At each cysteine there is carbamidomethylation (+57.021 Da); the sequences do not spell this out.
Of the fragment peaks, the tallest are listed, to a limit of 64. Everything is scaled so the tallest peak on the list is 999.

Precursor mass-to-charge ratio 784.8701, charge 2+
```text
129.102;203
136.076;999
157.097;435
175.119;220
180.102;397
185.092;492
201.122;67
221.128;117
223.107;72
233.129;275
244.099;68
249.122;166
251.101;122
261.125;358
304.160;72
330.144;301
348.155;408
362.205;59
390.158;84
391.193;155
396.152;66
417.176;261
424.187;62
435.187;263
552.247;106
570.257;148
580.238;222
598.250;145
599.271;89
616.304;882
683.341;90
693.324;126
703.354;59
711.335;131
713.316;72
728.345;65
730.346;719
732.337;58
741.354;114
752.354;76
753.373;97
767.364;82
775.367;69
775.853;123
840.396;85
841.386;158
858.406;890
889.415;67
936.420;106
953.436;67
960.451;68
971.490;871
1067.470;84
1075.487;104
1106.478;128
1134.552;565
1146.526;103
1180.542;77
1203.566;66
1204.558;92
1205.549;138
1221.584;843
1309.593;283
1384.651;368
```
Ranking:
1. SPYSYLQNPQSER, 0.99
Modified residues: none
Elemental formula: C68H101N19O24
Monoisotopic mass: 1567.7267 Da
Matched intensity: 73%
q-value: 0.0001
Peak identities: Y immonium (136.076), a2 (157.097), y1 (175.119), b2 (185.092), int(YS-CO) (223.107), int(YS) (251.101), y2 (304.160), b3-H2O (330.144), b3 (348.155), y3 (391.193), b4-H2O (417.176), b4 (435.187), a5 (570.257), b5-H2O (580.238), b5 (598.250), y5 (616.304), a6 (683.341), b6-H2O (693.324), b6 (711.335), y6-NH3 (713.316), y6 (730.346), y12++ (741.354), y7-H2O (840.396), y7-NH3 (841.386), y7 (858.406), b8 (953.436), y8 (971.490), y9 (1134.552), y10-H2O (1203.566), y10-NH3 (1204.558), y10 (1221.584), y11 (1384.651)
Probable second peptide in the scan: IM[+15.9949]YADADAAELNEK (2+, m/z 785.36): b2 (261.125), b3 (424.187), y10 (1075.487), y11 (1146.526), y12 (1309.593)

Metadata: The proteins had been digested by trypsin.